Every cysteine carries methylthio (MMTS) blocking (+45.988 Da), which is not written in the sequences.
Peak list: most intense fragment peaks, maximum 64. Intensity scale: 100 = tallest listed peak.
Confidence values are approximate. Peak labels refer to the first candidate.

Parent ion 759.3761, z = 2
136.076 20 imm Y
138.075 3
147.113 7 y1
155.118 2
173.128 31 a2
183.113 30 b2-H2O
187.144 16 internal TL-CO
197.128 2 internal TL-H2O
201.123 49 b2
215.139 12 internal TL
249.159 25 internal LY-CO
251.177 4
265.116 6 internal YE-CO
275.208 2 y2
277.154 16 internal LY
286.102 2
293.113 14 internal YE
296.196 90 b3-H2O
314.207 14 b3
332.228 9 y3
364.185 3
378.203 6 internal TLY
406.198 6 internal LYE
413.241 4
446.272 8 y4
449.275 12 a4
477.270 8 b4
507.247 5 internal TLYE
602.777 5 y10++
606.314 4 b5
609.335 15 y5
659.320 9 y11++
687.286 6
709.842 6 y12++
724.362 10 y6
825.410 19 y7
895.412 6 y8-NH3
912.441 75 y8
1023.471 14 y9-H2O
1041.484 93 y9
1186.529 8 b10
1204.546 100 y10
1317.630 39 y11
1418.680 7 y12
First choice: VTLYESTDYNGKK (secure)
PTMs: none; Chemical formula: C67H104N16O24; Calculated monoisotopic mass: 1516.7409 Da; Precursor mass error: -2.2 ppm; Matched intensity: 97%; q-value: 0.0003; Measured neutral mass: 1516.738 Da; Residues whose order the peaks leave open: none

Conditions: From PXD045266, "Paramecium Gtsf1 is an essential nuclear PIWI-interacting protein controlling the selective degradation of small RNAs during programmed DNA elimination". The sample material stems from Paramecium triaurelia. Recorded for this sample: strain: 51; material: whole cells; time: about 1.5 h before onset of autogamy; extract: anti-FLAG immunoprecipitation. enzyme=trypsin. For these measurements the instrument was LTQ Orbitrap Elite.